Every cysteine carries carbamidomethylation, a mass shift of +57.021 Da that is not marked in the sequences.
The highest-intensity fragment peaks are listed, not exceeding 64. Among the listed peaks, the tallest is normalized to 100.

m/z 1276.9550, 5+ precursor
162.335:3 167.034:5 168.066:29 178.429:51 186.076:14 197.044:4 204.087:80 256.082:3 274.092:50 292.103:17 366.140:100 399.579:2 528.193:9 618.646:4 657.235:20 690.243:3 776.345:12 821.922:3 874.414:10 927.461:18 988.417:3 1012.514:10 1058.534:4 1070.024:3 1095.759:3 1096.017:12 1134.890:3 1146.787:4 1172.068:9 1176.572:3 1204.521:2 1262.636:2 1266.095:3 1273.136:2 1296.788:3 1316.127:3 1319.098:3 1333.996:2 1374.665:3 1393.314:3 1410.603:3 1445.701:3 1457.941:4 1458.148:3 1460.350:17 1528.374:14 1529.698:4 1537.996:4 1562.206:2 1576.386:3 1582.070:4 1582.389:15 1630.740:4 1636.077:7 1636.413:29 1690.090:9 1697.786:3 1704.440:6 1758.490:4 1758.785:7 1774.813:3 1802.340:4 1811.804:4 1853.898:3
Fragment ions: y(8) at 874.414, y(10) at 1058.534, y(18) at 1853.898, y(18)^2 at 927.461, y(18)^3 at 618.646, y(20)^2 at 1012.514, y(21)^2 at 1070.024, y(23)^2 at 1172.068, b(7) at 776.345, b(9) at 988.417, ox HexNAc-2H2O at 168.066, ox HexNAc-H2O at 186.076, ox HexNAc at 204.087, ox NeuAc-H2O at 274.092, ox NeuAc at 292.103, ox HexHexNAc at 366.140, ox Hex2HexNAc at 528.193, ox HexHexNAcNeuAc at 657.235, Y1^3 at 1460.350, Y3^3 at 1582.070, Y4^3 at 1636.077, Y5^3 at 1690.090, Y4^3+i at 1636.413
Peptide call: FEDGVLDPDYPRN[Glycan:HexNAc4Hex5NeuAc2]ISDGFDGIPDNVDAALALPAHSYSGR
Estimated confidence: probable, 90%
Modifications: an N-glycan of composition HexNAc4Hex5NeuAc2 on N13 | Chemical formula: C268H407N55O124 | Calculated monoisotopic mass: 6379.7233 Da | Share of listed intensity explained: 68% | Protein match: Vitronectin (VTN, P04004) | Protein's organism: Homo sapiens | Neutral mass: 6379.739 Da | Residues whose order the peaks leave open: F1-D7, P8-D9, Y10-D16, G17-F18, G20-I21, P22-L29, A30-L31, P32-R39

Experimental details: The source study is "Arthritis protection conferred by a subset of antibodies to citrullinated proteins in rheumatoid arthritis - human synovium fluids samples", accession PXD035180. This sample is of Homo sapiens origin. Experimental condition: material: synovial fluid, immunoprecipitated; clinical group: rheumatoid arthritis. Proteins were digested with trypsin. Mass spectrometer Orbitrap Fusion Lumos, fragmentation HCD.